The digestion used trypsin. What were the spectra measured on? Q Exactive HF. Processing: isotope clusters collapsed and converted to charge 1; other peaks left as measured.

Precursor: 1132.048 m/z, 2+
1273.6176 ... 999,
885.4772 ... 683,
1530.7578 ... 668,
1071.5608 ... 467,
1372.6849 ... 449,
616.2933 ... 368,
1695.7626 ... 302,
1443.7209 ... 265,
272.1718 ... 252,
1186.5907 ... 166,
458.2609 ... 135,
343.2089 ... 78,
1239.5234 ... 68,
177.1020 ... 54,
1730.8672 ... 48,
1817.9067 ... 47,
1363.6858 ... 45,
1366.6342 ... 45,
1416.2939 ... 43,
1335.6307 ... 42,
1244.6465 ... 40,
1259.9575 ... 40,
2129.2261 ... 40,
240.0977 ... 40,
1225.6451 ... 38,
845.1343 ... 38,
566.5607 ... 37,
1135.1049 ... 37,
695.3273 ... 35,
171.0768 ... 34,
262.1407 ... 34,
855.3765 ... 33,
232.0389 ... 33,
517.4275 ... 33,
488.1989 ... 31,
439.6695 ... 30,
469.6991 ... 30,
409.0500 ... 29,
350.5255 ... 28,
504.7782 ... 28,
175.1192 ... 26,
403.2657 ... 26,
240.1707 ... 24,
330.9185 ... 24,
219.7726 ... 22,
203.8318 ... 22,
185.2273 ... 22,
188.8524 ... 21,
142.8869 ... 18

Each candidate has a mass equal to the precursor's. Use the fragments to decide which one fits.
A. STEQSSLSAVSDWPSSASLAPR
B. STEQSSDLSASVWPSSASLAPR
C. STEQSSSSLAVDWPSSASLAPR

A fits best.

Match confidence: almost certain
Labelled peaks: 171.0768 -> b2-H2O, 175.1192 -> y1, 272.1718 -> y2, 343.2089 -> y3, 885.4772 -> y9, 1071.5608 -> y10, 1186.5907 -> y11, 1273.6176 -> y12, 1372.6849 -> y13, 1443.7209 -> y14, 1530.7578 -> y15, 1730.8672 -> y17, 1817.9067 -> y18